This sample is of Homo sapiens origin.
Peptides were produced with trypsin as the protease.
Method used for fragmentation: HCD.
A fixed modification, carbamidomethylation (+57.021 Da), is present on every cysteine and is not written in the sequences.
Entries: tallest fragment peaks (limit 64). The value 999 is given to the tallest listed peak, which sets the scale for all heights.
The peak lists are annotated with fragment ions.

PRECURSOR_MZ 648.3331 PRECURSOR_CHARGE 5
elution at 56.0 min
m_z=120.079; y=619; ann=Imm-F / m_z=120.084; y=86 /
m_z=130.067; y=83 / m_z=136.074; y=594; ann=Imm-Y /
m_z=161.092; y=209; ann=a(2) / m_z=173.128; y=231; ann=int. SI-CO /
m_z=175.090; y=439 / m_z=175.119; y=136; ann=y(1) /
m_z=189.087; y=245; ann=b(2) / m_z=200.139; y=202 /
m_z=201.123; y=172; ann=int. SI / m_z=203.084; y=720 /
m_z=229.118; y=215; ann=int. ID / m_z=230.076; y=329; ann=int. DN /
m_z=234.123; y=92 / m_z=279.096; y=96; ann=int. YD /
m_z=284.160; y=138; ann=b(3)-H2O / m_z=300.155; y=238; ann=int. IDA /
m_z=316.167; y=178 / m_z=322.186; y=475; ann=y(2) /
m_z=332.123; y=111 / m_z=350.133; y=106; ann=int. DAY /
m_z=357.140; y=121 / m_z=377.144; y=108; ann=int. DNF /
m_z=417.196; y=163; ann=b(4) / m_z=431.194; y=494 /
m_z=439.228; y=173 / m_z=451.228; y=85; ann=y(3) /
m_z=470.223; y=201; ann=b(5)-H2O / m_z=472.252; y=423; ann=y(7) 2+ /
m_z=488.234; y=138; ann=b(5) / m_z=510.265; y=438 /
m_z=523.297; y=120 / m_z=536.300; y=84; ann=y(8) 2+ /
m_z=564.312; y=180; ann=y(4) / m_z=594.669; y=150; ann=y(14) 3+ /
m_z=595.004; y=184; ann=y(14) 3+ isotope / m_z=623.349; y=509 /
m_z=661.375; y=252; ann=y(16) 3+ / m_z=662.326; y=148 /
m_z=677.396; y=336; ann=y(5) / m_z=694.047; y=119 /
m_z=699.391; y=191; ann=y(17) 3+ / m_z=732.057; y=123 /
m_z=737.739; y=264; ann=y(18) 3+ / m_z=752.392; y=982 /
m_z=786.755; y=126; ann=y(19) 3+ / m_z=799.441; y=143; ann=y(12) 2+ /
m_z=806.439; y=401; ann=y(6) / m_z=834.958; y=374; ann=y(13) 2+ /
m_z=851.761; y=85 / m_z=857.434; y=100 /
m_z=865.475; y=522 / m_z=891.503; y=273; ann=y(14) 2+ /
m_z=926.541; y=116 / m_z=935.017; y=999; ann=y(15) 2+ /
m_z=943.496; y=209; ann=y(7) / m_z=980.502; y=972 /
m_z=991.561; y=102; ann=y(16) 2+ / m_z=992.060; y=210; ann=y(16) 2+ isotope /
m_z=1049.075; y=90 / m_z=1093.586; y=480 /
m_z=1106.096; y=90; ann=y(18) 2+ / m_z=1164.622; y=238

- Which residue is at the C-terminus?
  Arginine, written R.

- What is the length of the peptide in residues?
  27 residues in total.

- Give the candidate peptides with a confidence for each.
  TSIDAYDNFDNISLAQRLEKHELIEFR, 90%

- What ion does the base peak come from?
  The peak at m/z 935.017 is the ion y(15) 2+, which here means the last 15 residues (SLAQRLEKHELIEFR), charge 2+.